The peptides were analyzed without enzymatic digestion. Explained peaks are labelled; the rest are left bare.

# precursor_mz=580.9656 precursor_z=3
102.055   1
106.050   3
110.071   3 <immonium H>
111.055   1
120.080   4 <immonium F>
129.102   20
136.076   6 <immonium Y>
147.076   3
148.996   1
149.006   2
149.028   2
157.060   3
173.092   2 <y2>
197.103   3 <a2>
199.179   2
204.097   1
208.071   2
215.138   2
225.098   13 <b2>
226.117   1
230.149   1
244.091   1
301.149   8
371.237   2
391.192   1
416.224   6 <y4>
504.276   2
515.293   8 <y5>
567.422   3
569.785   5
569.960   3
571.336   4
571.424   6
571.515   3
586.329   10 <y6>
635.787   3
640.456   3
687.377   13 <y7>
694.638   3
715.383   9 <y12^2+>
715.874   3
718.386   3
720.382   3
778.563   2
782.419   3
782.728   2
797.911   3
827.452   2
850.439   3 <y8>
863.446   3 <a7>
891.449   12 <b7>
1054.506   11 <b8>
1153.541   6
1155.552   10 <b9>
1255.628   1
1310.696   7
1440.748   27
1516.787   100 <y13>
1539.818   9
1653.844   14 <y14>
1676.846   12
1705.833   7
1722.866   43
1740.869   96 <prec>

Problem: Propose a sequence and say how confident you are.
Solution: SHSLRYFYTAVSRPG, high, 99%

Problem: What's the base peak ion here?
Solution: m/z 1516.787 is y13: the last 13 residues (SLRYFYTAVSRPG), charge 1+.

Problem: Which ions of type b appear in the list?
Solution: b2, b7, b8 and b9.

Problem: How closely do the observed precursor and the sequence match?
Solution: m/z (calc) = 580.9654; error = +0.4 ppm.